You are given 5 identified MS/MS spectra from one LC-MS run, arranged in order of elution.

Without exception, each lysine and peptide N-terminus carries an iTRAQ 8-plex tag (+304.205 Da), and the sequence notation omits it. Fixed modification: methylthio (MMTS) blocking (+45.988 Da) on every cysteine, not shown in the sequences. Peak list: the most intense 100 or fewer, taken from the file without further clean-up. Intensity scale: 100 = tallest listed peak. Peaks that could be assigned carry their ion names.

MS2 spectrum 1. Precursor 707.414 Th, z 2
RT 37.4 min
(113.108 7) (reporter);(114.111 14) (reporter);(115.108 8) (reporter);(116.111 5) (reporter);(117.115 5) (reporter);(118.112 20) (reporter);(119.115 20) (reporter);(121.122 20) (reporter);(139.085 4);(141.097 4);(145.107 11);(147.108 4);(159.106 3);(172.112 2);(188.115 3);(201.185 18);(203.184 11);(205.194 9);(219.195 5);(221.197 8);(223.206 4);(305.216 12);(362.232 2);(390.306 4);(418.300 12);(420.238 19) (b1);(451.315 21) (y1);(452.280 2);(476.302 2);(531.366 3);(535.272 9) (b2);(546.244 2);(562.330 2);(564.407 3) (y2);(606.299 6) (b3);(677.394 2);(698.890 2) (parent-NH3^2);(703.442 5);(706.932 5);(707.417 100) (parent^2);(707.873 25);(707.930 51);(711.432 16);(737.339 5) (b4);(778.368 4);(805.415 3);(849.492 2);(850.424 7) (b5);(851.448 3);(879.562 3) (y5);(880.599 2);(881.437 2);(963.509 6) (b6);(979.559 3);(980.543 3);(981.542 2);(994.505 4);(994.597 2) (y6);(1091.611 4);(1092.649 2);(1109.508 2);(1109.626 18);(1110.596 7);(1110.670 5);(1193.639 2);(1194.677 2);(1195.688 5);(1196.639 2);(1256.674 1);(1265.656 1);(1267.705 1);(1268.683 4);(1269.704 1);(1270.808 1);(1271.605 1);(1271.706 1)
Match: DDAMLLK - 99%
Theoretical neutral mass: 1412.8159 Da; Bond coverage: 6 of 6; Protein: 60 kDa heat shock protein, mitochondrial (HSPD1, P10809); Position in protein: 353-359; Neutral mass: 1412.813 Da

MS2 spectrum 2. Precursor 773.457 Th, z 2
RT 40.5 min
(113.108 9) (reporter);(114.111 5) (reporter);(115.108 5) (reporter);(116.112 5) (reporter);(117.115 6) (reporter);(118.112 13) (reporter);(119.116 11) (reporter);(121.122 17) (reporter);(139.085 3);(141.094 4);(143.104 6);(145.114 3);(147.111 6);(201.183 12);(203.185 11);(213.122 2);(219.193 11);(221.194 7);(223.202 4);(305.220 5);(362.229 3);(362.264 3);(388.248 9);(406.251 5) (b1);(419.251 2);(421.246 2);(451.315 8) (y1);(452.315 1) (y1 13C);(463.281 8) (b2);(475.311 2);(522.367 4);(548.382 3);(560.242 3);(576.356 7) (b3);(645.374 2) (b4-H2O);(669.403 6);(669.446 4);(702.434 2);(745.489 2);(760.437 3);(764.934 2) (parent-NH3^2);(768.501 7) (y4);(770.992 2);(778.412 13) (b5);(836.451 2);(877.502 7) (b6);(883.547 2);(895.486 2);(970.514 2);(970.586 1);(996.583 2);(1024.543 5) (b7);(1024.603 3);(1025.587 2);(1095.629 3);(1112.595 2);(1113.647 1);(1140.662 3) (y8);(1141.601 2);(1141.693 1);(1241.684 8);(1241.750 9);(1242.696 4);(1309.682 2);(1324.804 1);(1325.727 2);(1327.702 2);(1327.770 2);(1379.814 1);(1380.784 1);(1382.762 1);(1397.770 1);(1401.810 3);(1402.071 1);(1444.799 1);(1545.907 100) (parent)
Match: TGISDVFAK - 99%
Theoretical neutral mass: 1544.9024 Da; Bond coverage: 7 of 8; Protein: Nucleolin (NCL, P19338); Position in protein: 325-333; Neutral mass: 1544.899 Da

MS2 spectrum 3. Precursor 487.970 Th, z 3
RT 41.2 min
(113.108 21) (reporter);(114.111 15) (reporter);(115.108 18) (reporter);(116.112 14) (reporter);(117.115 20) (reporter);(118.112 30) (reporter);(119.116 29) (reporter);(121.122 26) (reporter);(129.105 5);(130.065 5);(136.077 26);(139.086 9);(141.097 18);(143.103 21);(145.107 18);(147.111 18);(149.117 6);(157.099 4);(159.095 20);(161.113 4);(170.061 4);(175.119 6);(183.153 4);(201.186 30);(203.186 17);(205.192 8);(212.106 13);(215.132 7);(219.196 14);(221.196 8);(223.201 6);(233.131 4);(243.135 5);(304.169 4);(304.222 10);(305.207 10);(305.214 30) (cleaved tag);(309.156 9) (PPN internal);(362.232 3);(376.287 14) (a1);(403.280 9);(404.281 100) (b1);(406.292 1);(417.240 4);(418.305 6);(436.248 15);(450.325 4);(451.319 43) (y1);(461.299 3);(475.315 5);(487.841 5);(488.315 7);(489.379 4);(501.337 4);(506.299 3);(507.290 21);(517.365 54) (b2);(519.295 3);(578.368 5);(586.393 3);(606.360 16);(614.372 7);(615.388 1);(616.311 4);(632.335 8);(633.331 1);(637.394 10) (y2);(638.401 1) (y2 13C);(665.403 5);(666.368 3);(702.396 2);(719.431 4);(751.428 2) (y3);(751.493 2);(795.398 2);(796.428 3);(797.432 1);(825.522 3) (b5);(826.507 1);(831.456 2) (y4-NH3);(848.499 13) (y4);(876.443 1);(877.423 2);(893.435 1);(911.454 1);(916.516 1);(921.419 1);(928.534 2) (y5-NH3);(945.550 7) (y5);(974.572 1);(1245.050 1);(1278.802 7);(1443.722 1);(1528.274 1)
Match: VLPPNWK - 99%
Theoretical neutral mass: 1460.8965 Da; Bond coverage: 6 of 6; Neutral mass: 1460.888 Da

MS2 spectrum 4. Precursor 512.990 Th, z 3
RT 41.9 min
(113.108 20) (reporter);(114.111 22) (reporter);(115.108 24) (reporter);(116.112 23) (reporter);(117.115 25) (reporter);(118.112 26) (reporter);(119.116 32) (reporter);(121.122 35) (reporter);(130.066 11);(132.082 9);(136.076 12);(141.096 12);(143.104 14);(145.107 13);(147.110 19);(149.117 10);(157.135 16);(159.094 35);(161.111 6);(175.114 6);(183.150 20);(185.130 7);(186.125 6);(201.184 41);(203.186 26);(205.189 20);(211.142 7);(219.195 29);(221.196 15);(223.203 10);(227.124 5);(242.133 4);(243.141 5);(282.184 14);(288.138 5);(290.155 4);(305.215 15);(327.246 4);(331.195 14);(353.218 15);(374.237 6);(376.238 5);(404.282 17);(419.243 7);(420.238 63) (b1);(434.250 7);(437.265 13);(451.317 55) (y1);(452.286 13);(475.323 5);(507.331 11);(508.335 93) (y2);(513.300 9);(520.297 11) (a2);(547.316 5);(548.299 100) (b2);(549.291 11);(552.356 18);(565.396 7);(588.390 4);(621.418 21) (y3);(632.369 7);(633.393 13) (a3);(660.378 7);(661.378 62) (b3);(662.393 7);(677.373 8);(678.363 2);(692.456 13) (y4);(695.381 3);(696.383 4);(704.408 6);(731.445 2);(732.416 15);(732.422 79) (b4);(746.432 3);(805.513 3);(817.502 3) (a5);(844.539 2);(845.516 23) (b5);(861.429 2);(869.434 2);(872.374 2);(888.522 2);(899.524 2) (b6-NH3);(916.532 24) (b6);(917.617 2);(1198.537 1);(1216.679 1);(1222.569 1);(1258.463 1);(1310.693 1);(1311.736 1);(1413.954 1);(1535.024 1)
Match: DQLALAIGK - 99%
Theoretical neutral mass: 1535.9497 Da; Bond coverage: 8 of 8; Protein: Elongation factor Ts, mitochondrial (TSFM, P43897); Position in protein: 184-192; Neutral mass: 1535.948 Da

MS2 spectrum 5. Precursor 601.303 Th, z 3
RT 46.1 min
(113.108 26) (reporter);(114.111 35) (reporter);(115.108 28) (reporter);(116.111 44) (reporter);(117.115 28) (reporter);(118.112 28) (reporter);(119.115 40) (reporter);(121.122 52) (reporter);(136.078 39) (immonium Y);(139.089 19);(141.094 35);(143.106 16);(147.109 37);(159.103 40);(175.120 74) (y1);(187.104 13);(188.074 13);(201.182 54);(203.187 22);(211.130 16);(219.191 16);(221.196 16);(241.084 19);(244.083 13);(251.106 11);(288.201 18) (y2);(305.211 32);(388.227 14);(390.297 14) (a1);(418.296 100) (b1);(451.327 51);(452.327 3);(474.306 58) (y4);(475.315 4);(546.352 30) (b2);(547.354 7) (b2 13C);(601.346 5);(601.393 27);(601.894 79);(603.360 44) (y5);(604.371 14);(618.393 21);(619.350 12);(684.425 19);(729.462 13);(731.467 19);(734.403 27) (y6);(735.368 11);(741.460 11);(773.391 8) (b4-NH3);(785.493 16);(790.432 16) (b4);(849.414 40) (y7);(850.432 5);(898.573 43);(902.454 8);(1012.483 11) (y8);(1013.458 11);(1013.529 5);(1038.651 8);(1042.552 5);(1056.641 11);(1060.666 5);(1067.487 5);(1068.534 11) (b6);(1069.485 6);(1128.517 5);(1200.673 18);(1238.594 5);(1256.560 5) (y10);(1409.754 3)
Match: LQEDYDMESVLR - 99%
Theoretical neutral mass: 1800.8871 Da; Bond coverage: 9 of 11; Protein: Serpin B9 (SERPINB9, P50453); Position in protein: 274-285; Neutral mass: 1800.887 Da

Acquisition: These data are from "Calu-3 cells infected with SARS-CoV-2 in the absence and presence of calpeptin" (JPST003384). Sample from Homo sapiens. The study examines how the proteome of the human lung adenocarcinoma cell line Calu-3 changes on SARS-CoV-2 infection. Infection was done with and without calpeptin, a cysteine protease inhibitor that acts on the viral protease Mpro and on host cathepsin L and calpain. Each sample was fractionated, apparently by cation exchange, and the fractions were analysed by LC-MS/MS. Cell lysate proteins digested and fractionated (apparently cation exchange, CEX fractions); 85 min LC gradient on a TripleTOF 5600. Recorded for this sample: strain: Calu-3; material: cells. Proteins were digested with trypsin. Mass spectrometer used: TripleTOF 5600.